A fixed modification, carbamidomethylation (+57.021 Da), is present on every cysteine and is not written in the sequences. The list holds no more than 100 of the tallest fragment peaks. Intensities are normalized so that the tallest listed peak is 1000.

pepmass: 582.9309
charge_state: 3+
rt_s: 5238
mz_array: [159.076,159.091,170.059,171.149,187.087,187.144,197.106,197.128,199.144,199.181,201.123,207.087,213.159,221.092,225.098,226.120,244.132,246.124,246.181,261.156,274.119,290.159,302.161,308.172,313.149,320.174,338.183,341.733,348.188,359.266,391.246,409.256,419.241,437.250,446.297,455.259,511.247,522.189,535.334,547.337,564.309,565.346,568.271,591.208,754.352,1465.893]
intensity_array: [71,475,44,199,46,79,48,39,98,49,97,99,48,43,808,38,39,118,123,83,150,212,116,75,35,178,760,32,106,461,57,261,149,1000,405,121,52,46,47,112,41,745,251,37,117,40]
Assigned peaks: 261.156: y2, 348.188: y3, 511.247: y4, 568.271: y5, 754.352: y6, 199.144: b2, 244.132: y2-NH3, 171.149: a2, 159.091: W immonium
Putative peptide: VVSWYDNEWGYSNK [0.90]
Mods: none
Formula: C81H107N19O25
Precursor error: +1.3 ppm
Explained intensity: 17%
Bond coverage: 6 of 13
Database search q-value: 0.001
Taxon: Cupriavidus metallidurans
Precursor neutral mass: 1745.771 Da
Stretches of unproven order: S3-E8, N13-K14

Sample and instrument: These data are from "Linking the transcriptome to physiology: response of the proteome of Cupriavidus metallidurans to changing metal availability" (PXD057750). The sample derives from Cupriavidus metallidurans CH34. Recorded for this sample: medium: Tris-buffered mineral salt medium with sodium gluconate. The protease used was trypsin. Acquisition: HCD on Orbitrap Exploris 480.